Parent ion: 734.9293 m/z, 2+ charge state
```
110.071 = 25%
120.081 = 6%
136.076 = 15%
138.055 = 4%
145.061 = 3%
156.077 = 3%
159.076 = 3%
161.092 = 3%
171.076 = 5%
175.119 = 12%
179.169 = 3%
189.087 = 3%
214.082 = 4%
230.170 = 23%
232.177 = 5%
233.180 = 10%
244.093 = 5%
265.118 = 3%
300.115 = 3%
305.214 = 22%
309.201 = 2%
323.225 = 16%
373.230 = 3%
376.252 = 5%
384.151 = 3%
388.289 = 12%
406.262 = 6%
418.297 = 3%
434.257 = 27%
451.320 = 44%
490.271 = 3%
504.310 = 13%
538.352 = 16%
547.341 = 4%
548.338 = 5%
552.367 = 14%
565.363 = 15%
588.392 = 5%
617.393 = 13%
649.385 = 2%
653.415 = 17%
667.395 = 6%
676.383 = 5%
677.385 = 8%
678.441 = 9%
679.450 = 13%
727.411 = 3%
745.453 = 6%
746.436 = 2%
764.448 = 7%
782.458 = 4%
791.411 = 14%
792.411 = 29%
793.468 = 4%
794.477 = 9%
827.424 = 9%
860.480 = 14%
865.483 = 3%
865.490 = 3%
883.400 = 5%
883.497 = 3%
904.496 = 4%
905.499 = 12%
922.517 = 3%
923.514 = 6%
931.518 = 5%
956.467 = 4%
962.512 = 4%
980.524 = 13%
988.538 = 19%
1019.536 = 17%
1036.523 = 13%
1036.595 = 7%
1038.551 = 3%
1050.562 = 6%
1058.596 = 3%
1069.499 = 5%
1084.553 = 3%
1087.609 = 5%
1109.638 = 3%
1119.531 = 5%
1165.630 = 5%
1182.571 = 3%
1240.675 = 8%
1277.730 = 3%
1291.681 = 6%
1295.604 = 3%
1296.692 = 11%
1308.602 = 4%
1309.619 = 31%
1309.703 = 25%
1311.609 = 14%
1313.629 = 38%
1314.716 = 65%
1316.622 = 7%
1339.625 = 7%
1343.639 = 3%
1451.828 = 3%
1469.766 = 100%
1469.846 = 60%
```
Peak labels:
y_1+ +K(tmtpro)	451.320
y_2+ +N	565.363
y_3+ +L	678.441
y_4+ +D	793.468
y_5+ +E	922.517
b_1+ +(tmtpro)-E	434.257
b_2+ +L	547.341
b_3+ +E	676.383
b_4+ +D	791.411
b_5+ +L	904.496
y_2-NH3+	548.338
a_1+	406.262
tag ion	305.214
Rank 1: (tmtpro)-ELEDLNK(tmtpro)
Conf.: 90%
Could also be: -
Modified residues: a TMTpro tag on the N-terminus and a TMTpro tag on K7
Matched intensity: 15%
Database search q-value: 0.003

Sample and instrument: In terms of species, the sample is from Rattus norvegicus. Sample conditions: material: hippocampus; time: young adult (8 weeks old at start); tmt mix: ethanol gavage and water gavage rats; fraction: 17. Digestion protease: trypsin. MS/MS acquired on Q Exactive HF.